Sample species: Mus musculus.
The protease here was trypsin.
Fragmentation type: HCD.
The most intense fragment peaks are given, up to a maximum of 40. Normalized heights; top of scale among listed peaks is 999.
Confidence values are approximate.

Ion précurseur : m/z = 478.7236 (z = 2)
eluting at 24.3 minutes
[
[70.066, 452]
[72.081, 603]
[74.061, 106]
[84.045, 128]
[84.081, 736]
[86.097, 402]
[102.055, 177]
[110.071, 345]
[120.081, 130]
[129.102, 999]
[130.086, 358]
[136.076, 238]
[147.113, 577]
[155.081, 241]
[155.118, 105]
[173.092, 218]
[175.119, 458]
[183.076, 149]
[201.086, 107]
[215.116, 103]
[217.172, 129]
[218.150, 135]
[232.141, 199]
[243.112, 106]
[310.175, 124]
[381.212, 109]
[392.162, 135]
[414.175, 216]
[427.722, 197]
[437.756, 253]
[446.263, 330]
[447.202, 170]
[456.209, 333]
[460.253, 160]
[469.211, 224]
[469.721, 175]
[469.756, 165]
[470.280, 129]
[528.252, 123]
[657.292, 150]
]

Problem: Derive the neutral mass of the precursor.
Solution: 955.433 Da, which is the difference m/z − 1.00728 multiplied by 2.

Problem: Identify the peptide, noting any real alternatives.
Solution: EAVEM[+15.9949]AYK
Posterior probability: 0.99

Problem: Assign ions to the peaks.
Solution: [(129.102, "y1-H2O"), (84.081, "imm(K-NH3)"), (72.081, "imm(V)"), (147.113, "y1"), (130.086, "y1-NH3"), (136.076, "imm(Y)"), (173.092, "a2"), (102.055, "a1"), (469.721, "precursor-H2O^2"), (657.292, "y5"), (183.076, "b2-H2O"), (84.045, "imm(E-H2O)"), (310.175, "y2"), (528.252, "y4"), (381.212, "y3"), (201.086, "b2")]

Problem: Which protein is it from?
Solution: Ubiquitin carboxyl-terminal hydrolase 47 (Usp47, Q8BY87), residues 636 to 643.